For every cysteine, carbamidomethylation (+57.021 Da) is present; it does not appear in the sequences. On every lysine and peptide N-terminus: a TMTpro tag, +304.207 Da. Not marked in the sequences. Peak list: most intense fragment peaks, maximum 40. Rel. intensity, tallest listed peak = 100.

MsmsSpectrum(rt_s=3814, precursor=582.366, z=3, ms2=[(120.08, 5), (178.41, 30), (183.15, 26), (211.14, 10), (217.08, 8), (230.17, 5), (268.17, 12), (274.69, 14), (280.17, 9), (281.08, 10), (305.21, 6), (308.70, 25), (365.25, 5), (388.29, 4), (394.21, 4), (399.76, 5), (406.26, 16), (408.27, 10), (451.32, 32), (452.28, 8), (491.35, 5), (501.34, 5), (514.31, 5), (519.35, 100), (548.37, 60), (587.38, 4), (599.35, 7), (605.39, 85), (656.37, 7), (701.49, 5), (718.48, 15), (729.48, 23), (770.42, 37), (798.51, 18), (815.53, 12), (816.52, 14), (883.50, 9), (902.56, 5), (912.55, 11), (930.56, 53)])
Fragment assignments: 183.15 -> internal-IP-28, 211.14 -> internal-IP, 268.17 -> internal-PLG, 274.69 -> y2^2, 305.21 -> intact tag, 399.76 -> y5-17^2, 406.26 -> b1, 408.27 -> y5^2, 451.32 -> y1, 491.35 -> a2, 501.34 -> b2-18, 519.35 -> b2, 548.37 -> y2, 587.38 -> y3-18, 605.39 -> y3, 701.49 -> a4, 718.48 -> y4, 729.48 -> b4, 798.51 -> b5-18, 815.53 -> y5, 816.52 -> b5, 902.56 -> a6, 912.55 -> b6-18, 930.56 -> b6
Possible sequences:
#1 TIPISNPLGPK 0.99
Mods: only the fixed ones
Calculated monoisotopic mass: 1744.0744 Da
Intensity explained: 75%
Backbone bonds with an ion: 9 of 10
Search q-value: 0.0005
Source protein: Protein Aster-A (GRAMD1A, Q96CP6)
Location: 426-436
Taxon: Homo sapiens
Precursor neutral mass: 1744.076 Da
Specificity: one end was not made by the enzyme

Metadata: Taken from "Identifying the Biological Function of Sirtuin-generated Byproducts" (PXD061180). Organism(s): Homo sapiens. The peptides come from proteins digested with trypsin. The instrument in this experiment was Orbitrap Fusion Lumos; ions were fragmented by HCD.